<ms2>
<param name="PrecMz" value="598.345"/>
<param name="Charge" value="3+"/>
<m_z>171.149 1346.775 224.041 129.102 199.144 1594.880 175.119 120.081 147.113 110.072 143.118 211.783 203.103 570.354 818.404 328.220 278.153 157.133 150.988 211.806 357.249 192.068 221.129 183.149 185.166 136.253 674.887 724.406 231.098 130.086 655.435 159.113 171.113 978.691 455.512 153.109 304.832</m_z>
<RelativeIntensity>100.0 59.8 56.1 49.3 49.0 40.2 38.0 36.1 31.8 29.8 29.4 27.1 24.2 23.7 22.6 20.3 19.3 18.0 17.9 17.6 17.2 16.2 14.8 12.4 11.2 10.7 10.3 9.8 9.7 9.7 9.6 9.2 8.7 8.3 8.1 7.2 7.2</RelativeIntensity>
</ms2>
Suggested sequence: VVFTPLHGTAN(deam)KPVRR
Conf.: 70%
Alternatives: other (confidence 30%)
Precursor neutral mass: 1792.013 Da
Annotation: H immonium (110.072), F immonium (120.081), a2 (171.149), y1 (175.119), b2 (199.144), y5²⁺ (328.220), y5 (655.435), y13²⁺ (724.406), y12 (1346.775), y14 (1594.880)

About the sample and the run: organism=Bacillus subtilis subsp. subtilis str. 168. Recorded for this sample: strain: 168. The peptides result from digestion with trypsin. The peptides were measured on Q Exactive.